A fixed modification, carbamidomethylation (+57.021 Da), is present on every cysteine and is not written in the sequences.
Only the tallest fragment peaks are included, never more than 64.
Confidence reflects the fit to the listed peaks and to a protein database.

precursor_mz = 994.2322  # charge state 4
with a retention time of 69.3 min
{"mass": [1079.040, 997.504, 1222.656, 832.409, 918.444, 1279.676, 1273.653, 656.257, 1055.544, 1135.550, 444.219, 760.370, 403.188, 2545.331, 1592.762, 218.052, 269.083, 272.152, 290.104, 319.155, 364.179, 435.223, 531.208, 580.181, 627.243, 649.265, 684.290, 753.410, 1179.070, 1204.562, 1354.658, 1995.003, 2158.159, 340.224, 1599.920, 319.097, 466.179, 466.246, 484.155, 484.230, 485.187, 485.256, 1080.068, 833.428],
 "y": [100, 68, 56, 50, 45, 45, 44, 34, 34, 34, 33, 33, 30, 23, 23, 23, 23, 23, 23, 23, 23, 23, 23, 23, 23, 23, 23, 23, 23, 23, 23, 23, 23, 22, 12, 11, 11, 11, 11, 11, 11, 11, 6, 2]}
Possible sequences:
  ASLYLSTNNGNMYTSSLYGCLASLLSHHSAQELAGSR - 90%
Modifications: only the fixed ones
Formula: C169H265N49O58S2
Monoisotopic mass: 3972.8734 Da
Intensity explained: 45%
Backbone bonds with an ion: 14 of 36
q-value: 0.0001
Order taken from the database: A1-L3, L5-N11, T14-S15, S16-L17, G19-L21, L24-H27, S29-A30, Q31-R37
Peak labels: 1079.040 y20++ | 997.504 y19++ | 832.409 y16++ | 918.444 y9 | 1055.544 y10 | 1135.550 b11 | 760.370 y7 | 2545.331 y24 | 1592.762 y15 | 272.152 b3 | 435.223 b4 | 753.410 y14++ | 1179.070 y22++ | 1354.658 y25++ | 466.179 int(GNMY) | 833.428 b8-NH3

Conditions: Enzymatic digestion was performed using trypsin.